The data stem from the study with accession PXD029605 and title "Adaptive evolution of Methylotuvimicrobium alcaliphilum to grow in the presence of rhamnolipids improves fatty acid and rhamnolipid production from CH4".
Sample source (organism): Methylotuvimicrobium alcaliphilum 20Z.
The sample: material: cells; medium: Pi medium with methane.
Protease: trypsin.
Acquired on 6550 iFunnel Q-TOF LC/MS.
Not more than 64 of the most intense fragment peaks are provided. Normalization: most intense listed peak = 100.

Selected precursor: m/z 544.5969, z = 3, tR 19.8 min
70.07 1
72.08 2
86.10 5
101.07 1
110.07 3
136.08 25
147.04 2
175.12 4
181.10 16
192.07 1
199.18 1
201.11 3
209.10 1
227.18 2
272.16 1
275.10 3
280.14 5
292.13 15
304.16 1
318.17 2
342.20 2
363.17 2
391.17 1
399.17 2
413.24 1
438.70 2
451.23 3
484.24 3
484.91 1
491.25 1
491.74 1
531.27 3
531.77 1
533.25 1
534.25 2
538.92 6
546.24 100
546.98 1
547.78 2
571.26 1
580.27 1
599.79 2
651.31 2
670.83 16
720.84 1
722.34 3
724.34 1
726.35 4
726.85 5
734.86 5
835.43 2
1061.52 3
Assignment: YQAAHPELAAEFER
Estimated probability: 99%
Modifications: none; Molecular formula: C73H106N20O23; Precursor error: -3.1 ppm; Intensity explained: 45%; Bonds covered: 12 of 13; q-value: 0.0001; Protein: Transketolase (tkt, G4T0K3)
Fragment ions: Imm-P at 70.07 | Imm-L/I at 86.10 | Imm-Q at 101.07 | Imm-H at 110.07 | Imm-Y at 136.08 | y_1 at 175.12 | int(AH) at 209.10 | b_2-NH3 at 275.10 | int(AAH) at 280.14 | b_2 at 292.13 | y_2 at 304.16 | b_3 at 363.17 | y_3 at 451.23 | b_9^2 at 491.25 | y_9^2 at 531.27 | prec-NH3^3 at 538.92 | b_5 at 571.26 | y_4 at 580.27 | y_10^2 at 599.79 | y_5 at 651.31 | y_12^2 at 670.83 | y_6 at 722.34 | y_13-NH3^2 at 726.35 | y_13-NH3^2 M+1 at 726.85 | y_13^2 at 734.86 | y_7 at 835.43 | y_9 at 1061.52